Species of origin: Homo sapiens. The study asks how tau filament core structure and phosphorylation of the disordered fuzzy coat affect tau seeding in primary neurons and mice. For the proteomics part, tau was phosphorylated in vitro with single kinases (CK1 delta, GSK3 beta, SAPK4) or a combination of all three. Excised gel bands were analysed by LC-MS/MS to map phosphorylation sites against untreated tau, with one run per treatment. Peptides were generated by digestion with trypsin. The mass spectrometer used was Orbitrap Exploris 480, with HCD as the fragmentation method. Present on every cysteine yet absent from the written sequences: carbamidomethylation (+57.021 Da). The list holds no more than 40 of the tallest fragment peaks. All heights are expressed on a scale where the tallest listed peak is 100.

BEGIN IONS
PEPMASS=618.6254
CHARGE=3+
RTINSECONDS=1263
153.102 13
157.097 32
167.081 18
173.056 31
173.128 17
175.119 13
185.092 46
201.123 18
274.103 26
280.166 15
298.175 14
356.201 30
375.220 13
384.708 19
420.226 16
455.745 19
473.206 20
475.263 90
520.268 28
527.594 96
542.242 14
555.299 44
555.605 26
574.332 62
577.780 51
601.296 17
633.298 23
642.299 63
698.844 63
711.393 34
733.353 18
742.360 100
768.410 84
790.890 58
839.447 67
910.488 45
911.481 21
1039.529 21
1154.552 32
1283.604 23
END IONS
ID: GDTPSLEDEAAGHVTQAR (0.99)
Modified residues: none | Formula: C75H120N24O31 | Theoretical neutral mass: 1852.8551 Da | Share of listed intensity explained: 89% | Order not shown by the fragments: G1-D2, T15-A17
What each peak is:
742.360	y14(2+)
527.594	y15(3+)
475.263	y4
768.410	y7
839.447	y8
698.844	y13(2+)
642.299	y12(2+)
574.332	y5
790.890	y15(2+)
577.780	y11(2+)
185.092	internal PS
910.488	y9
711.393	y6
1154.552	y11
157.097	internal PS-CO
173.056	b2
356.201	y6(2+)
520.268	y10(2+)
274.103	b3
633.298	y12-H2O(2+)
1283.604	y12
1039.529	y10
384.708	y7(2+)
455.745	y9(2+)
733.353	y14-H2O(2+)
167.081	internal PS-H2O
201.123	internal SL
173.128	internal SL-CO
420.226	y8(2+)
280.166	internal PSL-H2O
542.242	internal PSLED
298.175	internal PSL
175.119	y1